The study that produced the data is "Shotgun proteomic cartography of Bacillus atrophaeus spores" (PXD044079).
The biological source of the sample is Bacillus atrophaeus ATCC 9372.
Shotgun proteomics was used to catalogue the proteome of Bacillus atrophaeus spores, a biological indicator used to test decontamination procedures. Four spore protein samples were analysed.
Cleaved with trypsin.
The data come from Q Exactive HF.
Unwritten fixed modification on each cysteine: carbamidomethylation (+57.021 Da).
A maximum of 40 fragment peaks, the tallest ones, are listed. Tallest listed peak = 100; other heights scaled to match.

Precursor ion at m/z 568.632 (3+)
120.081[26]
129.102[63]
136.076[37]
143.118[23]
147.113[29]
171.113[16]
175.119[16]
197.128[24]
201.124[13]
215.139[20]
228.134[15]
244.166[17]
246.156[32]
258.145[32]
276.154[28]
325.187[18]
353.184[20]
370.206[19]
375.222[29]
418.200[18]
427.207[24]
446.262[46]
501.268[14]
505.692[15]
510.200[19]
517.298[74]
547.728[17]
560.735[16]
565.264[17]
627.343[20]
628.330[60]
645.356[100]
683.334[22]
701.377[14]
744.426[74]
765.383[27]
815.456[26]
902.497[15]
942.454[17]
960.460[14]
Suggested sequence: EQKLSDTSAVQAAVEK
Estimated confidence: very strong
PTMs: none
Molecular formula: C71H122N20O28
Calculated mass: 1702.8737 Da
Share of listed intensity explained: 65%
Observed mass: 1702.874 Da
Residues whose order the peaks leave open: E1-T7
Peak labels:
129.102 y1-H2O
143.118 int(AV-CO)
147.113 y1
171.113 int(AV)
201.124 int(LS)
228.134 int(VQ)
258.145 y2-H2O
276.154 y2
370.206 int(AVQA)
375.222 y3
446.262 y4
517.298 y5
627.343 y6-H2O
628.330 y6-NH3
645.356 y6
683.334 b6-H2O
744.426 y7
815.456 y8
902.497 y9
942.454 b9-H2O
960.460 b9